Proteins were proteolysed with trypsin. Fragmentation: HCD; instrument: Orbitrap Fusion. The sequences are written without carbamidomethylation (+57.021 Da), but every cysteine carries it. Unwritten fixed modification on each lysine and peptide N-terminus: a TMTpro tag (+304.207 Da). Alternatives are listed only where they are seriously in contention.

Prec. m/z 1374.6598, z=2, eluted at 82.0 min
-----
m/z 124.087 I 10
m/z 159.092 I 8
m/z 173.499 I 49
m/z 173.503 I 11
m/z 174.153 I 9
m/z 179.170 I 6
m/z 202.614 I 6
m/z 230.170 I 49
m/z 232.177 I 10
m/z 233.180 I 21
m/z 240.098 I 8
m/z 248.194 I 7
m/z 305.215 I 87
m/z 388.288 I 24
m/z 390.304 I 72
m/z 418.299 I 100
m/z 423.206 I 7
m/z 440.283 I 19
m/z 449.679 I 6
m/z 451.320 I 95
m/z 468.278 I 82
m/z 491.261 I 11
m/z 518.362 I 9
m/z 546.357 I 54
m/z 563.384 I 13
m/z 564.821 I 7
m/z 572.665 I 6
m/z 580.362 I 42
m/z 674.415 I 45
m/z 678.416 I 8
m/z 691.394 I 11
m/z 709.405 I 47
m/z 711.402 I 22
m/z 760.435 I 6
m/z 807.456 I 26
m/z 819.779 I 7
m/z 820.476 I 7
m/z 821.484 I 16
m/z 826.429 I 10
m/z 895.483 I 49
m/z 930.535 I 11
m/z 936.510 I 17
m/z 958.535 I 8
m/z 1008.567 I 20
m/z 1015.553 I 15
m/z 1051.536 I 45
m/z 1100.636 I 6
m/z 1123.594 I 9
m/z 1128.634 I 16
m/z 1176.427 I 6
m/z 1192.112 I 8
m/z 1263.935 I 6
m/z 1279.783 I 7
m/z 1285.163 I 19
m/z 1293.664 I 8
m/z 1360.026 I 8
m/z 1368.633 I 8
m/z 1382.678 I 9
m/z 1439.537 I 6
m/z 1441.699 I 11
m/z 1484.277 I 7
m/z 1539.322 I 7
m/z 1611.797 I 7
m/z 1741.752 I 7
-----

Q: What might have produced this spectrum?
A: IQQFDDGGSDEEDIWEEK
Confidence in the match: confident, 99%

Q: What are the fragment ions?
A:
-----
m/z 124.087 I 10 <?>
m/z 159.092 I 8 <Imm-W>
m/z 173.499 I 49 <?>
m/z 173.503 I 11 <?>
m/z 174.153 I 9 <?>
m/z 179.170 I 6 <?>
m/z 202.614 I 6 <?>
m/z 230.170 I 49 <?>
m/z 232.177 I 10 <?>
m/z 233.180 I 21 <?>
m/z 240.098 I 8 <?>
m/z 248.194 I 7 <?>
m/z 305.215 I 87 <tag ion>
m/z 388.288 I 24 <?>
m/z 390.304 I 72 <a1>
m/z 418.299 I 100 <b1>
m/z 423.206 I 7 <?>
m/z 440.283 I 19 <?>
m/z 449.679 I 6 <?>
m/z 451.320 I 95 <y1>
m/z 468.278 I 82 <?>
m/z 491.261 I 11 <?>
m/z 518.362 I 9 <a2>
m/z 546.357 I 54 <b2>
m/z 563.384 I 13 <?>
m/z 564.821 I 7 <?>
m/z 572.665 I 6 <?>
m/z 580.362 I 42 <y2>
m/z 674.415 I 45 <b3>
m/z 678.416 I 8 <?>
m/z 691.394 I 11 <y3-18>
m/z 709.405 I 47 <y3>
m/z 711.402 I 22 <?>
m/z 760.435 I 6 <?>
m/z 807.456 I 26 <?>
m/z 819.779 I 7 <?>
m/z 820.476 I 7 <?>
m/z 821.484 I 16 <b4>
m/z 826.429 I 10 <?>
m/z 895.483 I 49 <y4>
m/z 930.535 I 11 <?>
m/z 936.510 I 17 <b5>
m/z 958.535 I 8 <?>
m/z 1008.567 I 20 <y5>
m/z 1015.553 I 15 <?>
m/z 1051.536 I 45 <b6>
m/z 1100.636 I 6 <?>
m/z 1123.594 I 9 <y6>
m/z 1128.634 I 16 <?>
m/z 1176.427 I 6 <?>
m/z 1192.112 I 8 <?>
m/z 1263.935 I 6 <?>
m/z 1279.783 I 7 <?>
m/z 1285.163 I 19 <?>
m/z 1293.664 I 8 <?>
m/z 1360.026 I 8 <?>
m/z 1368.633 I 8 <?>
m/z 1382.678 I 9 <?>
m/z 1439.537 I 6 <?>
m/z 1441.699 I 11 <?>
m/z 1484.277 I 7 <?>
m/z 1539.322 I 7 <?>
m/z 1611.797 I 7 <?>
m/z 1741.752 I 7 <?>
-----

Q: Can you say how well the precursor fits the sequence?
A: The m/z calculates to 1374.6602, so the error is -0.3 ppm.

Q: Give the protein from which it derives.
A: Protein phosphatase 6, regulatory subunit 3 (Ppp6r3, A0ABK0LZ23), residues 609 to 626.